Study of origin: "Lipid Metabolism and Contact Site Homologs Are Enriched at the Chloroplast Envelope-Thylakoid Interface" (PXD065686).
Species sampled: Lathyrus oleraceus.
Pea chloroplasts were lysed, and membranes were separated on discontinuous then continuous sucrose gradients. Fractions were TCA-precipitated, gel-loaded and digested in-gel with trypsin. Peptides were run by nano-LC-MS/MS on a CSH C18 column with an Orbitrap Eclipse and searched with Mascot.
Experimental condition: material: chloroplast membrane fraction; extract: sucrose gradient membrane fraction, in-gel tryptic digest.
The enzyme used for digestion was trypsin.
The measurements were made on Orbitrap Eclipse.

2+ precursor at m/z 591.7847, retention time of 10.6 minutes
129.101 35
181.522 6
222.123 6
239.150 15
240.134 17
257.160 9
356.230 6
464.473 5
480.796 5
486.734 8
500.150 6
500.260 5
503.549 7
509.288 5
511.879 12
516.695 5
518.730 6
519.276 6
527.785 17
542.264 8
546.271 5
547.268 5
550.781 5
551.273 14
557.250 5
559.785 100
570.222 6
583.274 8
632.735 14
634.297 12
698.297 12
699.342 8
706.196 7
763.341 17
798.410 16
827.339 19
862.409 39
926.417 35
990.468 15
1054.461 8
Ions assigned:
698.297	y6
827.339	y7
926.417	y8
1054.461	y9
257.160	b2
356.230	b3
547.268	y5-CH4SO
634.297	y6-CH4SO
763.341	y7-CH4SO
862.409	y8-CH4SO
990.468	y9-CH4SO
518.730	y9-H2O++
239.150	b2-H2O
240.134	b2-NH3
559.785	parent-CH4SO++
583.274	parent-NH3++
Candidate sequences:
- KQVESAM[Oxidation]AM[Oxidation]R | 0.90
Theoretical neutral mass: 1181.5533 Da
Precursor error: +1.3 ppm
Bonds covered: 4 of 9
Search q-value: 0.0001
Precursor neutral mass: 1181.555 Da
Residues whose order the peaks leave open: S5-R10